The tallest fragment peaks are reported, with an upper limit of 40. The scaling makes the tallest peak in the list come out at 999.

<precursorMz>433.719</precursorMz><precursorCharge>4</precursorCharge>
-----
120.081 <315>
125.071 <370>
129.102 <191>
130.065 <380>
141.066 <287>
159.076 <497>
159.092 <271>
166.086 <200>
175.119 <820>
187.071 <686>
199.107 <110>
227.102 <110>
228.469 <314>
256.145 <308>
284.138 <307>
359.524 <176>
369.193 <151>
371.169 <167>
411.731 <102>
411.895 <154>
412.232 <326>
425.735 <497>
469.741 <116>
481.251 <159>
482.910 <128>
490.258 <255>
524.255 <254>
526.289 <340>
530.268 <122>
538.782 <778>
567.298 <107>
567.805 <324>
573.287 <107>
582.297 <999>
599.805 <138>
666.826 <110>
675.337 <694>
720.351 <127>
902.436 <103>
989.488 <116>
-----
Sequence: GEVPWSPELGRPHDR (near certain, 99%)
Modifications: none
Formula: C76H114N24O23
Calculated monoisotopic mass: 1730.8489 Da
Bond coverage: 10 of 14
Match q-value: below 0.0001
Source protein: Zinc finger protein 263 (ZNF263, O14978)
Protein positions: 326-340
Observed mass: 1730.847 Da
Matched peaks:
- 159.076: a2
- 159.092: immonium W
- 175.119: y1
- 187.071: b2
- 199.107: int PE-CO
- 227.102: int PE
- 256.145: int PW-CO
- 284.138: int PW
- 359.524: y9+++
- 369.193: y6++
- 371.169: int PWS
- 425.735: y7++
- 481.251: y8-H2O++
- 482.910: y12+++
- 490.258: y8++
- 524.255: y4
- 530.268: y9-NH3++
- 538.782: y9++
- 573.287: y10-H2O++
- 582.297: y10++
- 666.826: y11-NH3++
- 675.337: y11++
- 720.351: y6-NH3

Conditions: Species of origin: Homo sapiens. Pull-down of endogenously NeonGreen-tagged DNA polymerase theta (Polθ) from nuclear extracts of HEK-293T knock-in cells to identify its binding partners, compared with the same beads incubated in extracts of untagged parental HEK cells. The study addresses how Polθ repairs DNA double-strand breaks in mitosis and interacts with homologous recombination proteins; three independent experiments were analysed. The sample: strain: HEK-293T; material: nuclear extract; extract: mNeonGreen-Trap immunoprecipitation. Proteolytic enzyme: trypsin. Instrument and fragmentation method: Orbitrap Exploris 480, HCD.